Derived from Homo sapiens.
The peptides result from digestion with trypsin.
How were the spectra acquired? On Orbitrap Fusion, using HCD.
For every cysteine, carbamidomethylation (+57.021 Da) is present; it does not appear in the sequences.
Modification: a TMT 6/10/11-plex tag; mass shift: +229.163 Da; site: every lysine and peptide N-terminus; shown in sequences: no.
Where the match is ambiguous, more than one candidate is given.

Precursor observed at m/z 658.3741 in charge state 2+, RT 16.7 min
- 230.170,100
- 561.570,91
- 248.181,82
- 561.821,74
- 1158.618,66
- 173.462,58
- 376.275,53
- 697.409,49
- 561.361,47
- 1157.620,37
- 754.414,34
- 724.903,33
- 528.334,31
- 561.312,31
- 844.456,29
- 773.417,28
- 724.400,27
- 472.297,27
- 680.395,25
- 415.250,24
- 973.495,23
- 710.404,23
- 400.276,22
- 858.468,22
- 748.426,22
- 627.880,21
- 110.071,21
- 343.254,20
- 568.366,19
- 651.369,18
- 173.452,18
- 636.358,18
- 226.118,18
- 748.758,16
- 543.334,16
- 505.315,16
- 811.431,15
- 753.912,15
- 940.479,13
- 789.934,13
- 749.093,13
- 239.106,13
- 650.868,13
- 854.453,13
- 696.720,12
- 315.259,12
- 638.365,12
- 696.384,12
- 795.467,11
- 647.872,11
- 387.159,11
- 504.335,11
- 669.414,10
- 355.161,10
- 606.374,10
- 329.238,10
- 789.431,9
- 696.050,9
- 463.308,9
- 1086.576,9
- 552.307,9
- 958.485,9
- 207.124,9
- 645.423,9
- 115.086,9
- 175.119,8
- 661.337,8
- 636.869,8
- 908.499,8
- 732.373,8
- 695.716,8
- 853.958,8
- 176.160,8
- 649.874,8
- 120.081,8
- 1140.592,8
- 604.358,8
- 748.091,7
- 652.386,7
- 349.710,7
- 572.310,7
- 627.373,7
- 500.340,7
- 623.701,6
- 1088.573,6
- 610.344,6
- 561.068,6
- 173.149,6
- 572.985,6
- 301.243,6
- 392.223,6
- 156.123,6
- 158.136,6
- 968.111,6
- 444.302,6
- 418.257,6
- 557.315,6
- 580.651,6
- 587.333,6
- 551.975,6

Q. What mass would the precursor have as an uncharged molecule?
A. Evaluating 2 × (m/z − 1.00728) gives 1314.734 Da.

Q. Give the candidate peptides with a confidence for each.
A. LEAHMEK
Reliability: very strong

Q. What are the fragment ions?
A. {"y1 +K": 376.275, "y2 +E": 505.315, "y3 +M": 636.358, "y4 +H": 773.417, "y5 +A": 844.456, "y6 +E": 973.495, "b1 +L": 343.254, "b2 +E": 472.297, "b3 +A": 543.334, "b4 +H": 680.395, "b5 +M": 811.431, "b6 +E": 940.479, "a1": 315.259, "a2": 444.302, "imm H": 110.071, "whole tag": 230.170}

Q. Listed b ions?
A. b1, b2, b3, b4, b5 and b6.

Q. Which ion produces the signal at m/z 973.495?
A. m/z 973.495 corresponds to y6, i.e. the last 6 residues (EAHMEK), charge 1+.

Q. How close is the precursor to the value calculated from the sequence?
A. The theoretical value, m/z 658.3759, yields a relative error of -2.7 ppm.

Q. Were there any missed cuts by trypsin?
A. Count: 0.